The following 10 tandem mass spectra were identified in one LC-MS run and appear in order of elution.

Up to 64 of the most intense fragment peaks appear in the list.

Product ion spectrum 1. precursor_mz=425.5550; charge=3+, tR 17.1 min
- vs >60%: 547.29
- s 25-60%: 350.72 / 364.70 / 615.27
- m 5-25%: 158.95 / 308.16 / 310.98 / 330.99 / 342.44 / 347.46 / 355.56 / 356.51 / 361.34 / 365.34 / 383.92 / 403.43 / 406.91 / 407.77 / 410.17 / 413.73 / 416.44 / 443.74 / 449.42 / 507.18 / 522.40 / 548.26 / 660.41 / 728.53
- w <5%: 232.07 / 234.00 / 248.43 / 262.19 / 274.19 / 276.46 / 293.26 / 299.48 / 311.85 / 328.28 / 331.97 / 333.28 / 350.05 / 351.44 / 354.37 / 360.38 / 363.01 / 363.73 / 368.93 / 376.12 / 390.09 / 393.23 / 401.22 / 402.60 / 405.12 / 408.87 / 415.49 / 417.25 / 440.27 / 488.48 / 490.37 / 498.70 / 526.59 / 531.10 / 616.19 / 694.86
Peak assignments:
262.19 → y_2 +SR
361.34 → y_3 +V
490.37 → y_4 +E
547.29 → y_5 +G
660.41 → y_6 +I
330.99 → y_6^2
615.27 → b_5
308.16 → b_5^2
728.53 → b_6 +I
364.70 → b_6^2
548.26 → y_5+i
616.19 → b_5+i
Likeliest peptide: TRNNEIGEVSR (prob. 99%)
Formula: C50H87N19O20

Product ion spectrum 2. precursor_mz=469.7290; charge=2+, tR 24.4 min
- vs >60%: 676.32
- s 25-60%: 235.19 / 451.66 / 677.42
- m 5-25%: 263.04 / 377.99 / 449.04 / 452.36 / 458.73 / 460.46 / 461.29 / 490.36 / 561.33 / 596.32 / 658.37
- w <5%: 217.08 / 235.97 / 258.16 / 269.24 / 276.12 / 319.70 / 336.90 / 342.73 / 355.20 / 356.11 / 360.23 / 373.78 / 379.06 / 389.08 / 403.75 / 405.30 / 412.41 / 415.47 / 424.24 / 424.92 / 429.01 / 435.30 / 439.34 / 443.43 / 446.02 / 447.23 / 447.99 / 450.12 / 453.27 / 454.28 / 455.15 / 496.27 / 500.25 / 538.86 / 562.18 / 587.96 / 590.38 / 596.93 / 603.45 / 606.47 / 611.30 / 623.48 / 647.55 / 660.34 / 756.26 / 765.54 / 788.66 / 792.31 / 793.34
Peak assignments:
276.12 → y_2 +EK
389.08 → y_3 +L
490.36 → y_4 +T
561.33 → y_5 +A
676.32 → y_6 +D
263.04 → b_2 +DF
377.99 → b_3 +D
449.04 → b_4 +A
792.31 → b_7 +TLE
258.16 → y_2-18
658.37 → y_6-18
235.19 → a_2
460.46 → precursor-18^2
562.18 → y_5+i
677.42 → y_6+i
793.34 → b_7+i
Likeliest peptide: DFDATLEK (prob. 99%)
Formula: C41H63N9O16

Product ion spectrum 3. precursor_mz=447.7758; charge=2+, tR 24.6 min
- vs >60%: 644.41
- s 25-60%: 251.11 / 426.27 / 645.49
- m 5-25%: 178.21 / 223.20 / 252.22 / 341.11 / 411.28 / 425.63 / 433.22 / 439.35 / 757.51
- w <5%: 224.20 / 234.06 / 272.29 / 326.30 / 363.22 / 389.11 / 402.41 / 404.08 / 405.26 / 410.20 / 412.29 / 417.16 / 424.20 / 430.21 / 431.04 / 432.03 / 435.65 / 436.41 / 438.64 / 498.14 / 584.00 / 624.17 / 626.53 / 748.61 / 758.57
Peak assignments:
644.41 → y_6
757.51 → y_7 +L
251.11 → b_2 +HL
748.61 → b_7
223.20 → a_2
438.64 → precursor-18^2
645.49 → y_6+i
758.57 → y_7+i
Likeliest peptide: HLPSITVK (prob. 98%)
Formula: C41H71N11O11

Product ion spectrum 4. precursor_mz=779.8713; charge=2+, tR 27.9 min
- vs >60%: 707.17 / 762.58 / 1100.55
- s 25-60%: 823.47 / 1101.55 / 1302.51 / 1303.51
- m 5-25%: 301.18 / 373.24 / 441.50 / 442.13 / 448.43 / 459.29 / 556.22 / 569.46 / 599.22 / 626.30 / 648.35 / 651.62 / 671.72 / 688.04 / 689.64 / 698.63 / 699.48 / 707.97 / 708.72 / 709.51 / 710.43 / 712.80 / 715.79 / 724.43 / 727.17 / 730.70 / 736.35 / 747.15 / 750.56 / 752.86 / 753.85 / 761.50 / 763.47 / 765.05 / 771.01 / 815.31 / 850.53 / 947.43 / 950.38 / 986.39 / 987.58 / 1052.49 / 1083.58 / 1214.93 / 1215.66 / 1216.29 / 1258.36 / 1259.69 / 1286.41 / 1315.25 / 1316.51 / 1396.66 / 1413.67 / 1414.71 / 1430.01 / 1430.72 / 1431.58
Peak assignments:
301.18 → y_3 +GPK
448.43 → y_4 +F
709.51 → y_6 +NF
823.47 → y_7 +N
986.39 → y_8 +Y
1100.55 → y_9 +N
1215.66 → y_10 +D
1302.51 → y_11 +S
1430.72 → y_12 +Q
715.79 → y_12^2
459.29 → b_4
736.35 → b_6 +NY
850.53 → b_7 +N
1413.67 → y_12-17
442.13 → b_4-17
556.22 → b_5-17
947.43 → b_8-17
707.17 → b_12^2 or y_12-18^2
1083.58 → y_9-17 or a_9
771.01 → precursor-18^2
1101.55 → y_9+i
1303.51 → y_11+i
1414.71 → y_12-17+i
1431.58 → y_12+i
Likeliest peptide: KQSDNYNNFFGPK (prob. 99%)
Formula: C70H99N19O22

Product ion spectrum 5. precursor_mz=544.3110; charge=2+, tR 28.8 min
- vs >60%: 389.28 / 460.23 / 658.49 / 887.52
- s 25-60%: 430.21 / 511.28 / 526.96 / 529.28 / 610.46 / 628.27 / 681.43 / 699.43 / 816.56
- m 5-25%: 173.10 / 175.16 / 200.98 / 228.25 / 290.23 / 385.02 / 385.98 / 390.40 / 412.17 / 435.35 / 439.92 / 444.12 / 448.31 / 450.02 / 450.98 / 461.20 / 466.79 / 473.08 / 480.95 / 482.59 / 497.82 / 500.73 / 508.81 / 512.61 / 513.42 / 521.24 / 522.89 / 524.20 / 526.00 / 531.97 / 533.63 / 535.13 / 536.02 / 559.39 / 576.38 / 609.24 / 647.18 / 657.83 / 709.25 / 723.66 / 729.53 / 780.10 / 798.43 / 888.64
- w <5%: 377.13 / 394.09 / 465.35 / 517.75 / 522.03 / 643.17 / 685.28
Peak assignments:
175.16 → y_1 +R
290.23 → y_2 +D
389.28 → y_3 +V
460.23 → y_4 +A
559.39 → y_5 +V
658.49 → y_6 +V
729.53 → y_7 +A
816.56 → y_8 +S
887.52 → y_9 +A
500.73 → y_10^2 +L
430.21 → b_5
529.28 → b_6 +V
628.27 → b_7 +V
699.43 → b_8 +A
412.17 → b_5-18
511.28 → b_6-18
610.46 → b_7-18
681.43 → b_8-18
173.10 → a_2
798.43 → b_9 or y_8-18
390.40 → y_3+i
461.20 → y_4+i
888.64 → y_9+i
Likeliest peptide: SLASAVVAVDR (prob. 99%)
Formula: C46H82N14O16

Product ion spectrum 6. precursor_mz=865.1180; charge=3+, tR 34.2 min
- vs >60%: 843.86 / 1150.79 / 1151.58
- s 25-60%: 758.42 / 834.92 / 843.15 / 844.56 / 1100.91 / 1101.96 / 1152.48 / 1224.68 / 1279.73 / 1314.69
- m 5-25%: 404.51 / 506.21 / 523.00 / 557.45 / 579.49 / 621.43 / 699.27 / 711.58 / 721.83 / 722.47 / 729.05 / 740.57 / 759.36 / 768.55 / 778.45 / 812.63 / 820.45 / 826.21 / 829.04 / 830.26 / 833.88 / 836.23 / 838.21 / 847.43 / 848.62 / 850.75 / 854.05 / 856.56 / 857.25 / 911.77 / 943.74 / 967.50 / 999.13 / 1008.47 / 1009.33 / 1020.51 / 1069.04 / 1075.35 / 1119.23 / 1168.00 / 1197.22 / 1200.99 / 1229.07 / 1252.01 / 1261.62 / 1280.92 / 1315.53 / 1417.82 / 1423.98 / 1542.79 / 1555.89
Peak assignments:
404.51 → y_4
758.42 → y_8
857.25 → y_9 +V
1314.69 → y_13
721.83 → y_14^2 +K
1555.89 → y_15 +L
778.45 → y_15^2
834.92 → y_16^2 +L
943.74 → y_18^2 +GC[+57.0215]
1008.47 → y_19^2 +E
1100.91 → y_20^2 +W
1150.79 → y_21^2 +V
1229.07 → y_23^2 +GV
579.49 → b_5
1279.73 → b_11
1168.00 → b_22^2
826.21 → y_16-18^2
999.13 → y_19-18^2
1020.51 → b_9-18
1261.62 → b_11-18
759.36 → y_8+i
1280.92 → b_11+i
1315.53 → y_13+i
Likeliest peptide: HGVVWEGC[+57.0215]LLKPNM[+15.9949]VVPGAESGLK (prob. 99%)
Formula: C115H185N31O33S2

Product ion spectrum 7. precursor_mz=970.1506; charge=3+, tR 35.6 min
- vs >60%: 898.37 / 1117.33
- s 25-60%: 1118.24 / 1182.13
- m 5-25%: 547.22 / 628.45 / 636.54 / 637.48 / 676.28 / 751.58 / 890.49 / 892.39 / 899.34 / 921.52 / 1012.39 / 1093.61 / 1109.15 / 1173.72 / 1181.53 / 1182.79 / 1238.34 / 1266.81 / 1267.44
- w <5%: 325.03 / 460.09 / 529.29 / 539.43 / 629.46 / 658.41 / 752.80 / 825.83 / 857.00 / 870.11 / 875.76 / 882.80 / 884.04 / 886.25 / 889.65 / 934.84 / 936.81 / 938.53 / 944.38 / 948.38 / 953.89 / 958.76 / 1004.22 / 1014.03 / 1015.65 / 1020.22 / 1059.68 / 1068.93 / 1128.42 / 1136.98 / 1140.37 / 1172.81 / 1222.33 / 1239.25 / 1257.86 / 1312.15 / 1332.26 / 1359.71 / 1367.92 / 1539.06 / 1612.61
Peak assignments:
636.54 → y_5
751.58 → y_6 +D
921.52 → y_8 +GL
1093.61 → y_10 +TA
1012.39 → y_19^2
1117.33 → y_21^2 +PL
1181.53 → y_22^2 +E
1238.34 → y_23^2 +L
1266.81 → y_24^2 +G
547.22 → b_5
676.28 → b_6 +E
1136.98 → b_22^2
892.39 → y_25-18^3
529.29 → b_5-18
1014.03 → b_20-18^2
898.37 → y_17^2 or y_25^3
637.48 → y_5+i
Likeliest peptide: TDC[+57.0215]GLEPLVEGAKGEQMTAGLDGYIKR (prob. 99%)
Formula: C123H202N34O43S2

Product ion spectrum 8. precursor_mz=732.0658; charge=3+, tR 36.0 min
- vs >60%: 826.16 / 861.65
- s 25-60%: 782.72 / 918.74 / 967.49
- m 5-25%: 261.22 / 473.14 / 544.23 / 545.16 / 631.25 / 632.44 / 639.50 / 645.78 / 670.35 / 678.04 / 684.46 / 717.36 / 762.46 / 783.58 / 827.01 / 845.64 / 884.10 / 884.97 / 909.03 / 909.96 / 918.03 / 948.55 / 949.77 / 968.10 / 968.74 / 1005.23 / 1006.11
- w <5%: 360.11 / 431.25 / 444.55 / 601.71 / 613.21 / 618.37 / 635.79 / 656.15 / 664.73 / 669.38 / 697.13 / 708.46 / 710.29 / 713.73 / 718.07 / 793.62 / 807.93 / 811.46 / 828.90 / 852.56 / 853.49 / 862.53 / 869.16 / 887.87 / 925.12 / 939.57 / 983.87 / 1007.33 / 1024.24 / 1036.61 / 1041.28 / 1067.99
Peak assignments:
782.72 → y_14^2
826.16 → y_15^2 +S
861.65 → y_16^2 +A
918.03 → y_17^2 +I
967.49 → y_18^2 +V
360.11 → b_3 +LFV
473.14 → b_4 +I
544.23 → b_5 +A
631.25 → b_6 +S
884.10 → b_9 +PVG
909.03 → y_17-18^2
884.97 → b_9+i
Likeliest peptide: LFVIASPVGPYYPSGM[+15.9949]KPVR (prob. 90%)
Formula: C104H160N24O26S

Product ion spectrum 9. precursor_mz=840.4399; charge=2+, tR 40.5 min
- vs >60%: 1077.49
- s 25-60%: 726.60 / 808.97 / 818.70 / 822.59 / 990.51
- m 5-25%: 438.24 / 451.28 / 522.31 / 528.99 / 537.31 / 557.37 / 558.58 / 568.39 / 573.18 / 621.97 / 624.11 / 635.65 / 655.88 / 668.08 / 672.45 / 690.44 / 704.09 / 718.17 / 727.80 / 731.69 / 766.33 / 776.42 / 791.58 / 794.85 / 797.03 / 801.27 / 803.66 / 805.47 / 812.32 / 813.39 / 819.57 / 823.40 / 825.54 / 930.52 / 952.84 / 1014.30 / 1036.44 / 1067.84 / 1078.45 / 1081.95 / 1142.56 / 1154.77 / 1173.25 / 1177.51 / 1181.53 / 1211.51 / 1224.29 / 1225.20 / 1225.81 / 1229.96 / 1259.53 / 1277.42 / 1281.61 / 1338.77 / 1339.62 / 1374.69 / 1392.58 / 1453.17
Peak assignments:
451.28 → y_3 +YLR
522.31 → y_4 +A
635.65 → y_5 +L
990.51 → y_8 +PEE
1077.49 → y_9 +S
1281.61 → y_11 +GF
1338.77 → y_12 +G
726.60 → y_13^2 +L
690.44 → b_7
1392.58 → b_13
438.24 → b_5-18
672.45 → b_7-18
1211.51 → b_12-18
1374.69 → b_13-18
1078.45 → y_9+i
1339.62 → y_12+i
Likeliest peptide: EVLGGFSPEELAYLR (prob. 99%)
Formula: C77H118N18O24

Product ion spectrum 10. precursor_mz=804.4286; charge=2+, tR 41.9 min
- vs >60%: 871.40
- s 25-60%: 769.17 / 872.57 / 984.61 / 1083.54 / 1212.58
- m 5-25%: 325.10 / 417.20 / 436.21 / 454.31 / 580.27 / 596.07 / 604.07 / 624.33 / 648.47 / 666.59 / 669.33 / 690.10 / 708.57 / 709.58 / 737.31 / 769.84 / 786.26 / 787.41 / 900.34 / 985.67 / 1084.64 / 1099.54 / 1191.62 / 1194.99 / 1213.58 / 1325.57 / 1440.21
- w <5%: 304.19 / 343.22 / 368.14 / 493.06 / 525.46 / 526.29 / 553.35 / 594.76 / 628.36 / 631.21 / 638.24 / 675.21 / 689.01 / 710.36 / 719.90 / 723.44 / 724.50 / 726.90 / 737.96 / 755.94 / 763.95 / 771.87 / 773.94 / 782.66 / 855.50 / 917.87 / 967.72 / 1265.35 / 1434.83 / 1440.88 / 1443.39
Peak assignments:
304.19 → y_2 +ER
417.20 → y_3 +I
580.27 → y_4 +Y
708.57 → y_5 +Q
871.40 → y_6 +Y
984.61 → y_7 +I
1083.54 → y_8 +V
1212.58 → y_9 +E
1325.57 → y_10 +L
769.17 → y_13^2 +PGG
624.33 → b_7
737.31 → b_8 +I
900.34 → b_9 +Y
1191.62 → b_11 +QY
368.14 → a_5
709.58 → y_5+i
872.57 → y_6+i
985.67 → y_7+i
1084.64 → y_8+i
1213.58 → y_9+i
Likeliest peptide: APGGLEVIYQYIER (prob. 99%)
Formula: C74H114N18O22

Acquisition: Biological source: Trypanosoma brucei. The study examines whether the Trypanosoma brucei zinc-finger protein UMSBP2 acts as a chromatin remodeler. Proteins binding UMSBP2 were captured from cell lysate on an affinity column carrying UMSBP2, eluted with high salt, separated by SDS-PAGE, and gel bands were identified by LC-MS/MS. Recorded for this sample: material: cell lysate; treatment: affinity pull-down with TbUMSBP2 bait; extract: high-salt eluate, SDS-PAGE gel band, tryptic digest. Cleaved with trypsin. Which instrument and fragmentation? LTQ Orbitrap and CID. Fragment tolerance: 0.5 m/z.